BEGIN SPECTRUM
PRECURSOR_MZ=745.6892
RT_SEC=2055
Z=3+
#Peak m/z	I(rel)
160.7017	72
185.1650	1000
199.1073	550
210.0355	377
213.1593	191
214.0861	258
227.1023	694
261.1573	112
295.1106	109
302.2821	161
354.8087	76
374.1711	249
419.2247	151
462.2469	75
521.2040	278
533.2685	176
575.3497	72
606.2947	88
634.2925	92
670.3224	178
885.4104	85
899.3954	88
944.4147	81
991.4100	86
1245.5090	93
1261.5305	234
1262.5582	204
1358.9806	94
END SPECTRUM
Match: VIPEFM(ox)LQGGDFTNHNGTGGK, 90%
Modified residues: oxidation on M6
Chemical formula: C97H147N27O32S
Theoretical neutral mass: 2234.0426 Da
Mass error: +1.4 ppm
Bond coverage: 7 of 20
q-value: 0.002
Precursor neutral mass: 2234.046 Da
Order taken from the database: V1-I2, P3-Q8, G9-F12, T13-N14, G17-T18, G19-K21
Ions assigned: 185.17: a2 | 521.20: int. PEFM(ox) | 374.17: int. PEF | 1261.53: y13 | 213.16: b2 | 670.32: y7 | 533.27: y6 | 419.22: y5 | 261.16: y3 | 634.29: int. PEFM(ox)L | 885.41: y9

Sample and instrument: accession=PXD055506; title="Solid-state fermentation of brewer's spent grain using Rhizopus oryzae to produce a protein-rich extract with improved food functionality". Species listed for the study: Hordeum vulgare and Rhizopus arrhizus. The sample was digested using trypsin. The mass spectrometer used was Q Exactive HF, with HCD as the fragmentation method.